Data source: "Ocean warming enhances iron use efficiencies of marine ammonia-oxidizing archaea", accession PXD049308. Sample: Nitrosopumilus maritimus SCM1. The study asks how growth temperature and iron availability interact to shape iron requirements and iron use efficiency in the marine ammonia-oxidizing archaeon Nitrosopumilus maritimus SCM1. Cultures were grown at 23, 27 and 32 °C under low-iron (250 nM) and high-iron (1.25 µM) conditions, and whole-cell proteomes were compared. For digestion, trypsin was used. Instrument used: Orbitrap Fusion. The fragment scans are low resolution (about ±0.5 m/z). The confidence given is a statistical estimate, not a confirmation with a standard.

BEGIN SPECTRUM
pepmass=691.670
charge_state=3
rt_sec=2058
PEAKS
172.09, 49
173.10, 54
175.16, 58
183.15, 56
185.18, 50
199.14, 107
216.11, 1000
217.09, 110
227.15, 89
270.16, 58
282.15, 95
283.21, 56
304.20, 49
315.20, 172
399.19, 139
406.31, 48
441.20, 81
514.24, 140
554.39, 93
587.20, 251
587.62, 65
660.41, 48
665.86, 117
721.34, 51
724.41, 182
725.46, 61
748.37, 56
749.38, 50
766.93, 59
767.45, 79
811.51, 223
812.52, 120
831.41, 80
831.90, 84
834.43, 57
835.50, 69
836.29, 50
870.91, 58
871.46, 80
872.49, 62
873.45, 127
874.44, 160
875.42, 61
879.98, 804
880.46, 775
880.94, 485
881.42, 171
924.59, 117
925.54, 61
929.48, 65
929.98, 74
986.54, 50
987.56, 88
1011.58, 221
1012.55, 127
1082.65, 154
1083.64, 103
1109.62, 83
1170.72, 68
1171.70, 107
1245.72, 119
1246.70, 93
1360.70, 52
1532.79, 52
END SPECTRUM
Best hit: TNVPEGDDYASLSGLLHER (prob. 0.99)
PTMs: none
Monoisotopic mass: 2071.9811 Da
Share of listed intensity explained: 54%
Backbone bonds with an ion: 16 of 18
Organism: Nitrosopumilus maritimus
Precursor neutral mass: 2071.988 Da
Order not shown by the fragments: G6-D7, G14-L15
Annotated peaks: [(175.16, "y1"), (199.14, "b2-NH3"), (216.11, "b2"), (304.20, "y2"), (315.20, "b3"), (406.31, "y7(2+)"), (441.20, "y3"), (554.39, "y4"), (587.20, "y16(3+)"), (724.41, "y6"), (725.46, "y6 isotope"), (766.93, "y14(2+)"), (811.51, "y7"), (812.52, "y7 isotope"), (831.41, "y15(2+)"), (870.91, "y16-H2O(2+)"), (879.98, "y16(2+)"), (924.59, "y8"), (925.54, "y8 isotope"), (929.48, "y17(2+)"), (986.54, "y18(2+)"), (1011.58, "y9"), (1012.55, "y9 isotope"), (1082.65, "y10"), (1083.64, "y10 isotope"), (1245.72, "y11"), (1246.70, "y11 isotope"), (1360.70, "y12"), (1532.79, "y14")]